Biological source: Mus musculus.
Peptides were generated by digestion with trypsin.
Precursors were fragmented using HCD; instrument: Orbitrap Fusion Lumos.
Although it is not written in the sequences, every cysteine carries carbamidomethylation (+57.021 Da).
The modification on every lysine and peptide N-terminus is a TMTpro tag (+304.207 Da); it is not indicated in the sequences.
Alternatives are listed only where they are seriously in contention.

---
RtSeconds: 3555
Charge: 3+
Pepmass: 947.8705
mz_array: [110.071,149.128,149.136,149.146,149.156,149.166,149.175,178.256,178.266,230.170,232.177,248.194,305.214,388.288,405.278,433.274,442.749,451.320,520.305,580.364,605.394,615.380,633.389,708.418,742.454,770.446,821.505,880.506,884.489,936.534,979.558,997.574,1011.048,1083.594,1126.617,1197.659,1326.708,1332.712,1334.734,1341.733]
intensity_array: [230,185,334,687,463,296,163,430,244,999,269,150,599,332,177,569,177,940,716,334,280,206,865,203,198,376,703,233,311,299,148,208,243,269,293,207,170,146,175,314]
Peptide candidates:
1. QSIHNLEAEKFDLQEK (confidence 99%)
Formula: C108[13C]21H208N26[15N]6O38
Precursor mass error: +1.5 ppm
Intensity explained: 62%
Backbone bonds with an ion: 15 of 15
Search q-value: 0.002
Species: Mus musculus
Termini: one end was not made by the enzyme
Peak identities: 451.320 y1 | 580.364 y2 | 708.418 y3 | 821.505 y4 | 936.534 y5 | 1083.594 y6 | 979.558 y11 2+ | 433.274 b1 | 520.305 b2 | 633.389 b3 | 770.446 b4 | 884.489 b5 | 442.749 b5 2+ | 997.574 b6 | 1126.617 b7 | 1197.659 b8 | 1326.708 b9 | 1011.048 b12 2+ | 615.380 b3-H2O | 405.278 a1 | 605.394 a3 | 742.454 a4 | 110.071 H immonium | 305.214 tag ion